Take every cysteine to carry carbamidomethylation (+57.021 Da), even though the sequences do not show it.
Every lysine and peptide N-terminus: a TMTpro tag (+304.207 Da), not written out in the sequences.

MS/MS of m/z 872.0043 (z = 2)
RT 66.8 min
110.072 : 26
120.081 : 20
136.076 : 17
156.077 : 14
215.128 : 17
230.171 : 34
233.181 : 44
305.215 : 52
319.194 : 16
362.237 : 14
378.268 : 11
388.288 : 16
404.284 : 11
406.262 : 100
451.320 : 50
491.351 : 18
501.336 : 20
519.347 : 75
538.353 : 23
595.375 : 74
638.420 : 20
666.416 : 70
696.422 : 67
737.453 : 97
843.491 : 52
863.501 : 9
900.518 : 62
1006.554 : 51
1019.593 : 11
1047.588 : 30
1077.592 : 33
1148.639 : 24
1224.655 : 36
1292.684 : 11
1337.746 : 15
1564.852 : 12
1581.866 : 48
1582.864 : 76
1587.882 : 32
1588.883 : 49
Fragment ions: {"immonium F": 120.081, "immonium Y": 136.076, "whole tag": 305.215, "a1": 378.268, "b1": 406.262, "y1": 451.320, "a2": 491.351, "b2-18": 501.336, "b2": 519.347, "y2": 538.353, "y3": 595.375, "a3": 638.420, "b3": 666.416, "y4": 696.422, "b4": 737.453, "y5": 843.491, "b5": 900.518, "y6": 1006.554, "a6": 1019.593, "b6": 1047.588, "y7": 1077.592, "b7": 1148.639, "y8": 1224.655, "b9": 1292.684, "y9": 1337.746}
Best candidate: TIFAYFTGSK
Conf.: 0.99
Modified residues: only the fixed ones | Chemical formula: C71[13C]14H129N13[15N]4O21 | Monoisotopic mass: 1741.9900 Da | Bond coverage: 9 of 9 | Source protein: Thioredoxin domain-containing protein 17 (TXNDC17, Q9BRA2) | Position in protein: 26-35 | Species: Homo sapiens | Observed mass: 1741.994 Da

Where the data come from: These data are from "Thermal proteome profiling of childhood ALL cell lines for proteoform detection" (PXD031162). Sample organism: Homo sapiens. Conditions of this sample: material: cells; health: childhood B cell precursor acute lymphoblastic leukemia; extract: soluble protein after heat treatment; fraction: 55. Enzymatic digestion was performed using trypsin. The instrument was Q Exactive HF, and the fragmentation method was HCD.